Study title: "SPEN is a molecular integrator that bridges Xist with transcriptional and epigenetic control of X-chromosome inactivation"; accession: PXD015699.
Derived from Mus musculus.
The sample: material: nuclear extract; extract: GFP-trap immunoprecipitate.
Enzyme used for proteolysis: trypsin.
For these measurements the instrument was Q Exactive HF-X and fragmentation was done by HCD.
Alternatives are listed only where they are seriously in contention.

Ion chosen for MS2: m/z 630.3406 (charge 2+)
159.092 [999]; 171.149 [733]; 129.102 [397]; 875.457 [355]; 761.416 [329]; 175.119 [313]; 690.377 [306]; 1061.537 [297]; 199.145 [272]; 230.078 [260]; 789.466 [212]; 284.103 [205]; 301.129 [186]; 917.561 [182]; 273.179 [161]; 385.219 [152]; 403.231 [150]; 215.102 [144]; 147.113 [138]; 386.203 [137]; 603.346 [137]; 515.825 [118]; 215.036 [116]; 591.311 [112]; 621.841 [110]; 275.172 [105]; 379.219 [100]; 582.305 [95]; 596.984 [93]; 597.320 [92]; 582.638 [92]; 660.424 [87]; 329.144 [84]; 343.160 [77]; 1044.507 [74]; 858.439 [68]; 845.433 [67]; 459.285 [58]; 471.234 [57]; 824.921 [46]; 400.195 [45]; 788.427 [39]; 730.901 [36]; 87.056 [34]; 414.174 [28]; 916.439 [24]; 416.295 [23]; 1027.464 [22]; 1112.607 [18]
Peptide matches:
#1 VVWNASTVQQK, very high, 99%
Modified residues: none | Precursor error: -0.3 ppm | Explained intensity: 62% | Backbone bonds with an ion: 8 of 10 | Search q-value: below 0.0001 | Source protein: Zinc finger, MYND-type containing 8 (Zmynd8, E9Q8D1) | Protein positions: 843-853 | Protein's organism: Mus musculus | Residues whose order the peaks leave open: T7-V8
Annotated peaks: y1+ +K at 147.113, y2+ +Q at 275.172, y3+ +Q at 403.231, y5+ +TV at 603.346, y6+ +S at 690.377, y7+ +A at 761.416, y8+ +N at 875.457, y9+ +W at 1061.537, b2+ +VV at 199.145, b3+ +W at 385.219, y1-H2O+ at 129.102, y3-NH3+ at 386.203, y8-NH3+ at 858.439, y9-NH3+ at 1044.507, a2+ at 171.149, internal WN at 301.129, internal VWN at 400.195, internal VWNA at 471.234, imm(N) at 87.056, imm(W) at 159.092